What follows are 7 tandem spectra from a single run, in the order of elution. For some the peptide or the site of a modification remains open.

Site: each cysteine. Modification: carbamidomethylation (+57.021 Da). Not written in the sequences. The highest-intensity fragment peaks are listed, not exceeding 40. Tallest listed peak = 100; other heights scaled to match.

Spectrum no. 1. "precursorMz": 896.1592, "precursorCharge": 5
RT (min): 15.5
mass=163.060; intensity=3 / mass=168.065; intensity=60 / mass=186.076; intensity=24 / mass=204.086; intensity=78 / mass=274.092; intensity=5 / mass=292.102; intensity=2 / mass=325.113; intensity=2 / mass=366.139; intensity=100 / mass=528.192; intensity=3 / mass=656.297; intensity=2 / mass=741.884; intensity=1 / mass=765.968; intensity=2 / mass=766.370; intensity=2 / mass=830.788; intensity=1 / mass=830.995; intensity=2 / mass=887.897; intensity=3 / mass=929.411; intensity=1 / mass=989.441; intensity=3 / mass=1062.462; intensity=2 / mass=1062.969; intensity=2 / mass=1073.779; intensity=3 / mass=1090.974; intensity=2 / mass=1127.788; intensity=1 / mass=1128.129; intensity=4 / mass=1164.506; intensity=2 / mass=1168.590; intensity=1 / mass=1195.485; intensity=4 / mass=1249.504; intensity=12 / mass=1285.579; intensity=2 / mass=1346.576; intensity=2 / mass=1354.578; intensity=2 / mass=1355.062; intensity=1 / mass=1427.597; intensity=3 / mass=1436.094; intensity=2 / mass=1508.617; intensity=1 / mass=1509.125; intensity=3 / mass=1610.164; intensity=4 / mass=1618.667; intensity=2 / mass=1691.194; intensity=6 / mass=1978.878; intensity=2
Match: no reliable match

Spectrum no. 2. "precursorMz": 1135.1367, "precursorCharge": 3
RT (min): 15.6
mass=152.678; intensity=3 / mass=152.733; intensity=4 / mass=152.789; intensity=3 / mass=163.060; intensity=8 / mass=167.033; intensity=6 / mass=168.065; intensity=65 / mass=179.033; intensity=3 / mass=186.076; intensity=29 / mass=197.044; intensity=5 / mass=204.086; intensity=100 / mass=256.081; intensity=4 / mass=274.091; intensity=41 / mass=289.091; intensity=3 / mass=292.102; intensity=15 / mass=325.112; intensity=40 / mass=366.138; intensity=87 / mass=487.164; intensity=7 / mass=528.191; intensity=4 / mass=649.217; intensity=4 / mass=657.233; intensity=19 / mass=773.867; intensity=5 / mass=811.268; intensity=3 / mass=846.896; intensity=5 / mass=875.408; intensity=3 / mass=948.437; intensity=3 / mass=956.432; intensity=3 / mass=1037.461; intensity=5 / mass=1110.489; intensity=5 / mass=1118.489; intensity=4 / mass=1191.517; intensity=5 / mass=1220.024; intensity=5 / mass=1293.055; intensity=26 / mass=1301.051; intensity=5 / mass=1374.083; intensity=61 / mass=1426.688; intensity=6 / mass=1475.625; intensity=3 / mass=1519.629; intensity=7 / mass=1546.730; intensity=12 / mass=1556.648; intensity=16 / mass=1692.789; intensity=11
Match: no confident match

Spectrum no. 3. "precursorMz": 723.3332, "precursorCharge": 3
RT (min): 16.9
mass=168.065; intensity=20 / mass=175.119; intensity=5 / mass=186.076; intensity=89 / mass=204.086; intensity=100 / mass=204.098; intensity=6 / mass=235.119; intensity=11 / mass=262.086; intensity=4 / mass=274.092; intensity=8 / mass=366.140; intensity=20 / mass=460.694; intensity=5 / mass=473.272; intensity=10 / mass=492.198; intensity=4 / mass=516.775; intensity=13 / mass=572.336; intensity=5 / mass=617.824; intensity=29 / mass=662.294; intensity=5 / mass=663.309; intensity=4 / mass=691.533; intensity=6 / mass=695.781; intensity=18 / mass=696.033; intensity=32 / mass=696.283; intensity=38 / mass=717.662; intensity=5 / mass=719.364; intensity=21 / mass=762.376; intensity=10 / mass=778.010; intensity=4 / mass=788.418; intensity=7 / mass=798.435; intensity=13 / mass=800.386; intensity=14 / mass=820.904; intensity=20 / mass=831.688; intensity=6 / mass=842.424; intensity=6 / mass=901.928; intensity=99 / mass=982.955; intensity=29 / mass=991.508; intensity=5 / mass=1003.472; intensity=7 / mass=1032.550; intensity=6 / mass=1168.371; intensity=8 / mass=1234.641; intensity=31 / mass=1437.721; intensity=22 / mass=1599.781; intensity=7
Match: TTPHPEVPQTK + O-linked sugar of composition HexNAc3Hex2 (+933.344 Da) (site open)
Posterior probability: 90%
Not ruled out: none
Interpreted peaks:
mass=168.065; intensity=20; label=oxonium HexNAc-2H2O / mass=175.119; intensity=5; label=unknown / mass=186.076; intensity=89; label=oxonium HexNAc-H2O / mass=204.086; intensity=100; label=oxonium HexNAc / mass=204.098; intensity=6; label=unknown / mass=235.119; intensity=11; label=internal PH / mass=262.086; intensity=4; label=unknown / mass=274.092; intensity=8; label=unknown / mass=366.140; intensity=20; label=oxonium HexHexNAc / mass=460.694; intensity=5; label=unknown / mass=473.272; intensity=10; label=y4 / mass=492.198; intensity=4; label=unknown / mass=516.775; intensity=13; label=y9++ / mass=572.336; intensity=5; label=y5 / mass=617.824; intensity=29; label=Y0++ / mass=662.294; intensity=5; label=unknown / mass=663.309; intensity=4; label=b6 / mass=691.533; intensity=6; label=unknown / mass=695.781; intensity=18; label=unknown / mass=696.033; intensity=32; label=unknown / mass=696.283; intensity=38; label=unknown / mass=717.662; intensity=5; label=unknown / mass=719.364; intensity=21; label=Y1++ / mass=762.376; intensity=10; label=b7 / mass=778.010; intensity=4; label=unknown / mass=788.418; intensity=7; label=unknown / mass=798.435; intensity=13; label=y7 / mass=800.386; intensity=14; label=unknown / mass=820.904; intensity=20; label=unknown / mass=831.688; intensity=6; label=unknown / mass=842.424; intensity=6; label=unknown / mass=901.928; intensity=99; label=unknown / mass=982.955; intensity=29; label=unknown / mass=991.508; intensity=5; label=unknown / mass=1003.472; intensity=7; label=unknown / mass=1032.550; intensity=6; label=y9 / mass=1168.371; intensity=8; label=unknown / mass=1234.641; intensity=31; label=Y0 / mass=1437.721; intensity=22; label=Y1 / mass=1599.781; intensity=7; label=unknown

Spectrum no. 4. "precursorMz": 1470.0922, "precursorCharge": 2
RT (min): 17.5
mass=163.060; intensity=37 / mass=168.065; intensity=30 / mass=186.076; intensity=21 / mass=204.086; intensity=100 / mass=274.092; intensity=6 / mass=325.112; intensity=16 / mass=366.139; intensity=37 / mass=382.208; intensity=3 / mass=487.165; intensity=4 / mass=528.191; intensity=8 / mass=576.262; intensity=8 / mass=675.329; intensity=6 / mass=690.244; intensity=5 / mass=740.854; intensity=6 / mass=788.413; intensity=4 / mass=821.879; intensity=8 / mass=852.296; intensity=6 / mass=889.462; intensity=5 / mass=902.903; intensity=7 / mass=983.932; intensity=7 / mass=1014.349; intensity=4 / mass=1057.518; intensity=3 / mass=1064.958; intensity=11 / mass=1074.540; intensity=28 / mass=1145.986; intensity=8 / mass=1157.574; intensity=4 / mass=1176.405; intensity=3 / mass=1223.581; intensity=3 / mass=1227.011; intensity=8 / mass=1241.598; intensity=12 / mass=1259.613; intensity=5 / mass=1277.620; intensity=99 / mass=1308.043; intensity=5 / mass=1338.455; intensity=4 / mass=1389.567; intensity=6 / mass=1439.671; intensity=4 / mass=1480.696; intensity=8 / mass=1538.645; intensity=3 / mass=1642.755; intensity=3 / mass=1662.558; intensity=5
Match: NATLVNEADK with an N-glycan of about 1865 Da, composition not settled
Posterior probability: 90%
Not ruled out: none
Interpreted peaks:
mass=163.060; intensity=37; label=unknown / mass=168.065; intensity=30; label=oxonium HexNAc-2H2O / mass=186.076; intensity=21; label=oxonium HexNAc-H2O / mass=204.086; intensity=100; label=oxonium HexNAc / mass=274.092; intensity=6; label=unknown / mass=325.112; intensity=16; label=unknown / mass=366.139; intensity=37; label=oxonium HexHexNAc / mass=382.208; intensity=3; label=b4-H2O / mass=487.165; intensity=4; label=unknown / mass=528.191; intensity=8; label=oxonium Hex2HexNAc / mass=576.262; intensity=8; label=y5 / mass=675.329; intensity=6; label=y6 / mass=690.244; intensity=5; label=unknown / mass=740.854; intensity=6; label=Y2++ / mass=788.413; intensity=4; label=y7 / mass=821.879; intensity=8; label=Y3++ / mass=852.296; intensity=6; label=unknown / mass=889.462; intensity=5; label=y8 / mass=902.903; intensity=7; label=Y4++ / mass=983.932; intensity=7; label=Y5++ / mass=1014.349; intensity=4; label=unknown / mass=1057.518; intensity=3; label=unknown / mass=1064.958; intensity=11; label=unknown / mass=1074.540; intensity=28; label=Y0 / mass=1145.986; intensity=8; label=unknown / mass=1157.574; intensity=4; label=unknown / mass=1176.405; intensity=3; label=unknown / mass=1223.581; intensity=3; label=unknown / mass=1227.011; intensity=8; label=unknown / mass=1241.598; intensity=12; label=unknown / mass=1259.613; intensity=5; label=unknown / mass=1277.620; intensity=99; label=Y1 / mass=1308.043; intensity=5; label=unknown / mass=1338.455; intensity=4; label=unknown / mass=1389.567; intensity=6; label=unknown / mass=1439.671; intensity=4; label=unknown / mass=1480.696; intensity=8; label=Y2 / mass=1538.645; intensity=3; label=unknown / mass=1642.755; intensity=3; label=Y3 / mass=1662.558; intensity=5; label=unknown

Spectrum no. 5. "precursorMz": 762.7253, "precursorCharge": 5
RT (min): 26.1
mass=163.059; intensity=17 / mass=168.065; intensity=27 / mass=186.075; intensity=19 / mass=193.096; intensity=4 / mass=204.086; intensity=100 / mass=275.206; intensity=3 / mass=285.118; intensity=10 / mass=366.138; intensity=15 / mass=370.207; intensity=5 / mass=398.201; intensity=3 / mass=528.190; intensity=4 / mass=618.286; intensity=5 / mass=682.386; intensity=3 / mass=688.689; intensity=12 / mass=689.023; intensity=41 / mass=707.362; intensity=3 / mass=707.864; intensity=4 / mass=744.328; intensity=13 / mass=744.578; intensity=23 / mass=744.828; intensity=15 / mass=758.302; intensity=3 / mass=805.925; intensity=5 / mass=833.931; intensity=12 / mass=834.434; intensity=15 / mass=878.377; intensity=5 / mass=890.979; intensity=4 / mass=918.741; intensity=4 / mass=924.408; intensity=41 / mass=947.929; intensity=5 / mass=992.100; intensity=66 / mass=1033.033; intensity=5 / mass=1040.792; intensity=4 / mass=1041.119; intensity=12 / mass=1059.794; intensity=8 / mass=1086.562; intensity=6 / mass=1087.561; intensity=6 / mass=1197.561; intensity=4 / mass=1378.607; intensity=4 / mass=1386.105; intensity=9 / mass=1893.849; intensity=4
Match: none found

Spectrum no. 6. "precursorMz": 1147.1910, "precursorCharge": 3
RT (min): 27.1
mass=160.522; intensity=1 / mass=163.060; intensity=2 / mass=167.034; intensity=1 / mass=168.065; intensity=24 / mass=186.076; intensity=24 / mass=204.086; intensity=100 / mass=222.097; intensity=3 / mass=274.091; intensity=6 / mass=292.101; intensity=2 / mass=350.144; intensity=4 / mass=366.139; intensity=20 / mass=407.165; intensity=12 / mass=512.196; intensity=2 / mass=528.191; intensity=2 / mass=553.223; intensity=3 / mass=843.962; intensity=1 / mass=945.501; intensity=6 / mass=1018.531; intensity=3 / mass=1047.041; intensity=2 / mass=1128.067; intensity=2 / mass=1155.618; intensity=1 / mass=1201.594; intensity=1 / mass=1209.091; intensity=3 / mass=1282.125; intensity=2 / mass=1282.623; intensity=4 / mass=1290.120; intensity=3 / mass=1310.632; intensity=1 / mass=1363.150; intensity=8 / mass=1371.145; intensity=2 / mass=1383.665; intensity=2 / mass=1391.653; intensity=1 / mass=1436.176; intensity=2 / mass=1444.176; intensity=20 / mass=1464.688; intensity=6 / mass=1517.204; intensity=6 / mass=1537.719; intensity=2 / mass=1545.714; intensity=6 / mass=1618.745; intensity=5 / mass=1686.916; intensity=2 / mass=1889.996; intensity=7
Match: no peptide assigned

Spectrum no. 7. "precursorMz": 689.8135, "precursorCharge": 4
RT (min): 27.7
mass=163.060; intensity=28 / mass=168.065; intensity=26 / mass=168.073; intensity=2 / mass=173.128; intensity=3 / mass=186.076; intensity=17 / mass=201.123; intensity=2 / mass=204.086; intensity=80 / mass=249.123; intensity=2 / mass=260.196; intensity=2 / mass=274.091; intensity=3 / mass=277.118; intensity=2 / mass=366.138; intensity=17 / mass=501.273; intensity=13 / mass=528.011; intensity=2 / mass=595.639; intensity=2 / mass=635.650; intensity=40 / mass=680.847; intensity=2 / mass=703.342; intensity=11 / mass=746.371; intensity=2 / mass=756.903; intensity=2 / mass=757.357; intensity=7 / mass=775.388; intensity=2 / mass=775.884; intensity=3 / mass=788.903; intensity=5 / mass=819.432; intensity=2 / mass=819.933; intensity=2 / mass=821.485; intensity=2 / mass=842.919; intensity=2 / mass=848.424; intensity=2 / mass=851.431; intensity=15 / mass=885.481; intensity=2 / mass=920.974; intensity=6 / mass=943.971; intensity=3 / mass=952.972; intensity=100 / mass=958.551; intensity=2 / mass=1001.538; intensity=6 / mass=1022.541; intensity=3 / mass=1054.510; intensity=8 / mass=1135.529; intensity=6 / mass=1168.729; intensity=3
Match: YN(HexNAc2Hex4)TSTLHHDIM(ox)LLK
Posterior probability: 90%
Not ruled out: none
Modifications: an N-glycan of composition HexNAc2Hex4 on N2 and oxidation on M11; Molecular formula: C115H186N22O53S; Theoretical neutral mass: 2755.2256 Da; Error: -0.3 ppm; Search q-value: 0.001
Interpreted peaks:
mass=163.060; intensity=28; label=unknown / mass=168.065; intensity=26; label=oxonium HexNAc-2H2O / mass=168.073; intensity=2; label=unknown / mass=173.128; intensity=3; label=unknown / mass=186.076; intensity=17; label=oxonium HexNAc-H2O / mass=201.123; intensity=2; label=unknown / mass=204.086; intensity=80; label=oxonium HexNAc / mass=249.123; intensity=2; label=unknown / mass=260.196; intensity=2; label=y2 / mass=274.091; intensity=3; label=unknown / mass=277.118; intensity=2; label=unknown / mass=366.138; intensity=17; label=oxonium HexHexNAc / mass=501.273; intensity=13; label=unknown / mass=528.011; intensity=2; label=unknown / mass=595.639; intensity=2; label=unknown / mass=635.650; intensity=40; label=Y1+++ / mass=680.847; intensity=2; label=unknown / mass=703.342; intensity=11; label=Y2+++ / mass=746.371; intensity=2; label=unknown / mass=756.903; intensity=2; label=unknown / mass=757.357; intensity=7; label=Y3+++ / mass=775.388; intensity=2; label=unknown / mass=775.884; intensity=3; label=unknown / mass=788.903; intensity=5; label=unknown / mass=819.432; intensity=2; label=unknown / mass=819.933; intensity=2; label=unknown / mass=821.485; intensity=2; label=y7-CH4SO / mass=842.919; intensity=2; label=unknown / mass=848.424; intensity=2; label=unknown / mass=851.431; intensity=15; label=Y0++ / mass=885.481; intensity=2; label=y7 / mass=920.974; intensity=6; label=unknown / mass=943.971; intensity=3; label=unknown / mass=952.972; intensity=100; label=Y1++ / mass=958.551; intensity=2; label=y8-CH4SO / mass=1001.538; intensity=6; label=unknown / mass=1022.541; intensity=3; label=y8 / mass=1054.510; intensity=8; label=Y2++ / mass=1135.529; intensity=6; label=Y3++ / mass=1168.729; intensity=3; label=unknown

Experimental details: Tissue samples come in paired C and N pieces from nine donors (G2–G10), possibly cancer and adjacent normal tissue. Plasma and RB samples were processed in triplicate with additional pretreatment variants (SMSC, RPR). The digesting enzyme was trypsin. Method used for fragmentation: HCD.